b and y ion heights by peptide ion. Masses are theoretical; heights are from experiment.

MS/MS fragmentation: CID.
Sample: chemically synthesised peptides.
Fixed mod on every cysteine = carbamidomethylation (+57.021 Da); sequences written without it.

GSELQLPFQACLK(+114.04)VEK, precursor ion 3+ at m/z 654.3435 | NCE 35
274.103|6 "b3"
276.155|1 "y2"
365.727|1 "y5^2"
375.224|3 "y3"
387.187|12 "b4"
445.742|2 "y6^2"
481.260|4 "y7^2"
515.246|9 "b5"
545.290|5 "y8^2"
617.362|2 "y4"
618.824|7 "y9^2"
628.330|19 "b6"
667.350|68 "y10^2"
723.892|65 "y11^2"
730.446|3 "y5"
787.922|100 "y12^2"
844.464|32 "y13^2"
872.451|2 "b8"
890.476|4 "y6"
907.959|2 "b15^2"
908.985|9 "y14^2"
961.514|4 "y7"
1089.572|1 "y8"

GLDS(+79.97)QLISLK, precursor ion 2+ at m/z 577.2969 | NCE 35
171.113|1 "b2"
260.197|6 "y2"
286.140|3 "b3"
347.229|51 "y3"
434.731|3 "y7^2"
453.138|4 "b4"
460.313|14 "y4"
492.244|11 "y8^2"
548.786|100 "y9^2"
694.281|1 "b6"
701.456|2 "y6"
807.365|11 "b7"
868.454|3 "y7"
894.397|5 "b8"
983.481|4 "y8"
1007.481|6 "b9"

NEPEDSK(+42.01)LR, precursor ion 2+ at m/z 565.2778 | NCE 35
244.093|21 "b2"
288.203|2 "y2"
341.146|1 "b3"
443.735|100 "y7^2"
458.309|1 "y3"
508.256|3 "y8^2"
545.341|5 "y4"
585.215|2 "b5"
660.367|2 "y5"
789.410|1 "y6"
842.353|1 "b7"
886.463|97 "y7"
955.437|2 "b8"

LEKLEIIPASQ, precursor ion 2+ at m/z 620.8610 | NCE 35
234.108|2 "y2"
243.134|1 "b2"
371.229|1 "b3"
402.198|62 "y4"
484.313|3 "b4"
504.310|2 "b9^2"
515.282|21 "y5"
547.826|3 "b10^2"
613.356|2 "b5"
726.440|25 "b6"
757.409|1 "y7"
839.524|100 "b7"
870.493|2 "y8"
936.576|1 "b8"
998.588|4 "y9"
1007.614|4 "b9"
1094.646|4 "b10"